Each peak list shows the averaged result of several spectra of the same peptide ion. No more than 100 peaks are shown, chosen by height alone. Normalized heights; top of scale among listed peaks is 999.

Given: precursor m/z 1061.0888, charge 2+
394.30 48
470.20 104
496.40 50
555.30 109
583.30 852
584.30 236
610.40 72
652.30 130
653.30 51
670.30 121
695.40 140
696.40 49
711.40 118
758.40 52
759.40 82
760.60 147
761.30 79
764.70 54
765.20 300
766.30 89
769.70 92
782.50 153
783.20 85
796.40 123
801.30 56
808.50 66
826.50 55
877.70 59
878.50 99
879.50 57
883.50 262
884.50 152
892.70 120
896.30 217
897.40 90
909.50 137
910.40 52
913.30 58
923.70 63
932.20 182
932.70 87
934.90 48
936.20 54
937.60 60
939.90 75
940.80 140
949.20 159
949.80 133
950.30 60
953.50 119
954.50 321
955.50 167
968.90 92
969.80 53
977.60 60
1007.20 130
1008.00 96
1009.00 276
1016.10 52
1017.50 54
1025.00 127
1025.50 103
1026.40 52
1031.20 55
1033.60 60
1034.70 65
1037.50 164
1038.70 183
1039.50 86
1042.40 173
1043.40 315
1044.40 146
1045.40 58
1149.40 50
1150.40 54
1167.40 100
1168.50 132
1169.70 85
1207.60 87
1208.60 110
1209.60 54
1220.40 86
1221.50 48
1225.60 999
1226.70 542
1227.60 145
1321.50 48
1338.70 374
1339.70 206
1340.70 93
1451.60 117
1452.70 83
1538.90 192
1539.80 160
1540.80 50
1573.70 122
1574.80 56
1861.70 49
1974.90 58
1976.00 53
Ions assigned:
y4 496.40
y5 610.40
y6 711.40
y7 782.50
y8 883.50
y9 954.50
y11 1168.50
y12 1225.60
y13 1338.70
y15 1538.90
y16++ 826.50
y18++ 932.20
b4 470.20
b5 583.30
b6 670.30
b9 953.50
b19 1974.90
y9-NH3 937.60
y12-NH3 1208.60
b6-H2O 652.30
b8-H2O 878.50
a5 555.30
b5 M+1 584.30
y8 M+1 884.50
y9 M+1 955.50
y11 M+1 1169.70
y12-NH3 M+1 1209.60
y12 M+1 1226.70
y15 M+1 1539.80
b19 M+1 1976.00
Possible identities:
  Q(-17.03)FPNISLIGLTATATNHVLK (confidence 99%)
Calculated mass: 2120.1630 Da
Intensity explained: 47%
Backbone bonds with an ion: 14 of 19
Residues whose order the peaks leave open: Q1-F2, P3-N4, L10-T11, H17-L19

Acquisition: Organism of origin: Rattus norvegicus. Peptide fragmentation: CID. Fragment m/z values are accurate only to about 0.5.